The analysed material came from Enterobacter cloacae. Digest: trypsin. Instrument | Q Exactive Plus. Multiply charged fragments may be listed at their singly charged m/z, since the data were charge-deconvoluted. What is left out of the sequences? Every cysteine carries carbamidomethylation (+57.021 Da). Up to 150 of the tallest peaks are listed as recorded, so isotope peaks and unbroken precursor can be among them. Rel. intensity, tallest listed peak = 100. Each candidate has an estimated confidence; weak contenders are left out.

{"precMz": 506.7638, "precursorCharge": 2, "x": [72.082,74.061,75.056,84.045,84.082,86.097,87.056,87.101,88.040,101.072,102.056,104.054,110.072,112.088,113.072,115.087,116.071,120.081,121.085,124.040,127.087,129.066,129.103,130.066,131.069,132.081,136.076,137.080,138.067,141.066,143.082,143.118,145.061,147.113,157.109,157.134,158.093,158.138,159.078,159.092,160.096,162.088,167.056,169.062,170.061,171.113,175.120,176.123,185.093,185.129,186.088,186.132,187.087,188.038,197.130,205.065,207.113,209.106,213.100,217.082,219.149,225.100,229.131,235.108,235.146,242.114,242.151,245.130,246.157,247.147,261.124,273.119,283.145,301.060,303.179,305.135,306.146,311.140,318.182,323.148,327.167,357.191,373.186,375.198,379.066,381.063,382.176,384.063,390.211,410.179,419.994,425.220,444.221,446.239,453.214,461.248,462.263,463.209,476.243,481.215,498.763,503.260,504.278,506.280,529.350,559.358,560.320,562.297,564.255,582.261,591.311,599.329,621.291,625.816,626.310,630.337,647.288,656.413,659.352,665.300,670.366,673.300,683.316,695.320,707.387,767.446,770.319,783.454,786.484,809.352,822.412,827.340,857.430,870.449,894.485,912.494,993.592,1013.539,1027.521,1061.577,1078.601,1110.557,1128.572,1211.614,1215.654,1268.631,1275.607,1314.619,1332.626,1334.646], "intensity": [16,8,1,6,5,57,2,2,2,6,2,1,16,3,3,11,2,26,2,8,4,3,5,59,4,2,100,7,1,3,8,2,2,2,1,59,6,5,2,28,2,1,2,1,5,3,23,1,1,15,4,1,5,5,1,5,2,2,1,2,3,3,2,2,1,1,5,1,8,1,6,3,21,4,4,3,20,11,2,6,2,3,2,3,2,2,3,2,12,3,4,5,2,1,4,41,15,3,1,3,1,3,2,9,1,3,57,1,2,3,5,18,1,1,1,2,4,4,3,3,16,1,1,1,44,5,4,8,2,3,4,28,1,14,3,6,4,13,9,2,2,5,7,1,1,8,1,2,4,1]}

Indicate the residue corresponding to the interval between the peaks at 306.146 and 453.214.
The gap comes to 147.068. The residue that fits is phenylalanine (F), residue mass 147.068.

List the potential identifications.
AAYFVASGAR (confident)

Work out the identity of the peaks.
72.082 (imm. V), 112.088 (imm. R-NH3), 115.087 (a_2), 120.081 (imm. F), 121.085 (imm. F M+1), 136.076 (imm. Y), 137.080 (imm. Y M+1), 143.082 (b_2), 157.109 (y_1-H2O), 158.093 (y_1-NH3), 175.120 (y_1), 176.123 (y_1 M+1), 229.131 (y_2-NH3), 246.157 (y_2), 303.179 (y_3), 306.146 (b_3), 318.182 (int(FVA)), 373.186 (y_4-NH3), 382.176 (int(AYF)), 390.211 (y_4), 425.220 (a_4), 444.221 (y_5-NH3), 453.214 (b_4), 461.248 (y_5), 560.320 (y_6), 707.387 (y_7), 870.449 (y_8)

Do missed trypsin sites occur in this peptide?
No.

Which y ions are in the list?
y1, y2, y3, y4, y5, y6, y7 and y8.

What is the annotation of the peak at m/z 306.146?
It is b_3 at m/z 306.146: the first 3 residues (AAY), charge 1+.

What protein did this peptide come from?
Ribonucleotide monophosphatase NagD (DP202_16115, A0A330GCZ3), residues 130 to 139 (shared; other genes: 2).